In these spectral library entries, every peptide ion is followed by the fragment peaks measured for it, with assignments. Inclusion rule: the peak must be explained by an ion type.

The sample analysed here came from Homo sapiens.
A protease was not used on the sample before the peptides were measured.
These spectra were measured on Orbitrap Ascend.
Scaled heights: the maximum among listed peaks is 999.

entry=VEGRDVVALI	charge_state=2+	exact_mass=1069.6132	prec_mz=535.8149
ion at 132.10, 52 "y1+"
ion at 157.13, 45 "int AL-CO"
ion at 185.13, 21 "int AL"
ion at 201.12, 17 "a2+"
ion at 229.12, 11 "b2+"
ion at 245.19, 113 "y2+"
ion at 527.30, 11 "precursor-NH3++"
ion at 557.27, 41 "b5+"
ion at 628.34, 14 "a6+"
ion at 656.34, 92 "b6+"
ion at 727.41, 55 "a7+"
ion at 755.41, 287 "b7+"
ion at 798.45, 159 "a8+"
ion at 826.44, 999 "b8+"
ion at 842.51, 42 "y8+"
ion at 911.53, 155 "a9+"
ion at 939.53, 446 "b9+"
ion at 971.56, 20 "y9+"
Conf.: almost certain

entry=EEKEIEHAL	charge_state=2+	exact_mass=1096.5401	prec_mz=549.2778
ion at 110.07, 351 "imm(H)"
ion at 203.14, 125 "y2+"
ion at 231.10, 163 "a2+"
ion at 241.08, 108 "b2-H2O+"
ion at 259.09, 101 "b2+"
ion at 340.20, 93 "y3+"
ion at 420.24, 52 "y7++"
ion at 469.24, 67 "y4+"
ion at 483.73, 189 "b8++"
ion at 498.22, 98 "b4-H2O+"
ion at 582.33, 123 "y5+"
ion at 611.30, 57 "b5-H2O+"
ion at 711.37, 153 "y6+"
ion at 740.35, 138 "b6-H2O+"
ion at 758.36, 75 "b6+"
ion at 877.41, 999 "b7-H2O+"
ion at 895.42, 148 "b7+"
ion at 948.44, 413 "b8-H2O+"
Conf.: almost certain

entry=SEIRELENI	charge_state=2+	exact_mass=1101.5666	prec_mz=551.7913
ion at 132.10, 85 "y1+"
ion at 189.09, 168 "a2+"
ion at 217.08, 127 "b2+"
ion at 226.08, 40 "int EN-H2O"
ion at 229.12, 127 "y2-NH3+"
ion at 244.09, 24 "int EN"
ion at 246.15, 131 "y2+"
ion at 312.15, 26 "b3-H2O+"
ion at 357.18, 21 "y3-H2O+"
ion at 477.73, 38 "b8-NH3++"
ion at 486.27, 28 "b4+"
ion at 587.31, 48 "a5+"
ion at 615.31, 85 "b5+"
ion at 700.40, 59 "a6+"
ion at 728.40, 349 "b6+"
ion at 755.41, 91 "y6-H2O+"
ion at 756.39, 185 "y6-NH3+"
ion at 773.41, 77 "y6+"
ion at 829.44, 125 "a7+"
ion at 857.44, 999 "b7+"
ion at 869.48, 73 "y7-NH3+"
ion at 886.50, 248 "y7+"
ion at 953.47, 35 "b8-H2O+"
ion at 954.46, 62 "b8-NH3+"
ion at 971.48, 586 "b8+"
Conf.: almost certain